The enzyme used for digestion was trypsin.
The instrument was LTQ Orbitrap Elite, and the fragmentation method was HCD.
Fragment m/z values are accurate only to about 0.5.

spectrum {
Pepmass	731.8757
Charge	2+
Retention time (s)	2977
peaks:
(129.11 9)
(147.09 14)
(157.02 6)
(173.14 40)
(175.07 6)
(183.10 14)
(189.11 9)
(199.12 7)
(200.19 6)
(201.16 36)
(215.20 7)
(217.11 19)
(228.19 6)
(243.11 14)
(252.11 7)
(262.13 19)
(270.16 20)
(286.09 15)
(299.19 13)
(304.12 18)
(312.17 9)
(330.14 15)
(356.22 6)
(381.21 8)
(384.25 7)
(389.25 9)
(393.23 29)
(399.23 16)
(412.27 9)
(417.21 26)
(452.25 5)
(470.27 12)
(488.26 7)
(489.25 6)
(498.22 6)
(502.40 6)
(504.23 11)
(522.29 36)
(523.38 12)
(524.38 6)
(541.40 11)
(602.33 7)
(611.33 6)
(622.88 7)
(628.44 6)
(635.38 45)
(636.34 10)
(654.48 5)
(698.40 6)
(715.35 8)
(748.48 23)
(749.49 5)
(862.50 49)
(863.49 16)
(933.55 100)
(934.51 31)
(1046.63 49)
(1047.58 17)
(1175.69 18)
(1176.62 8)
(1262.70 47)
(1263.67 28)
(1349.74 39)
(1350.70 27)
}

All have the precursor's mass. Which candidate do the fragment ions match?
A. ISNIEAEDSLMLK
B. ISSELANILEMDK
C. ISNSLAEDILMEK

B - ISSELANILEMDK.

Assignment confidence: secure, 99%
Marked peaks:
| m/z | ion |
|---|---|
| 933.55 | y8 |
| 862.50 | y7 |
| 1046.63 | y9 |
| 1262.70 | y11 |
| 635.38 | y5 |
| 173.14 | a2 |
| 1349.74 | y12 |
| 522.29 | y4 |
| 201.16 | b2 |
| 934.51 | y8 isotope |
| 393.23 | y3 |
| 1263.67 | y11 isotope |
| 1350.70 | y12 isotope |
| 417.21 | b4 |
| 748.48 | y6 |
| 270.16 | b3-H2O |
| 262.13 | y2 |
| 1175.69 | y10 |
| 1047.58 | y9 isotope |
| 399.23 | b4-H2O |
| 863.49 | y7 isotope |
| 183.10 | b2-H2O |
| 147.09 | y1 |
| 523.38 | y4 isotope |
| 504.23 | y4-H2O |
| 636.34 | y5 isotope |
| 129.11 | y1-H2O |
| 389.25 | a4 |
| 715.35 | b7 |
| 1176.62 | y10 isotope |
| 622.88 | y11-H2O 2+ |
| 502.40 | a5 |
| 698.40 | b7-NH3 |
| 749.49 | y6 isotope |